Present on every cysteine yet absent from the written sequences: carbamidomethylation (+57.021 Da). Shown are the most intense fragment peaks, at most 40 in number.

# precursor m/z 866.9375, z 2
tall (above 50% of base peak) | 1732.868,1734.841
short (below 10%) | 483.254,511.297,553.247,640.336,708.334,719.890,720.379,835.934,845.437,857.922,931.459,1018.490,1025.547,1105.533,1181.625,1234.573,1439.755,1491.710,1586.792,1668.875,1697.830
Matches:
* FM(ox)GK(lac)GVSQAVEHINK (0.40)
* none of these (0.60)
Observed mass: 1731.860 Da
Peak labels: 511.297 [y4+]; 640.336 [y5+]; 708.334 [b6+]; 719.890 [y13++]; 857.922 [p-H2O++]; 1025.547 [y9+]; 1181.625 [y11+]; 1586.792 [b14+]; 1732.868 [p+]

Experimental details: The biological source of the sample is Mus musculus. Sample details: material: kidney. Proteolytic enzyme: trypsin. MS/MS acquired on timsTOF Pro. These are deconvoluted peaks, so an ion of higher charge, the precursor included, can appear at its 1+ m/z.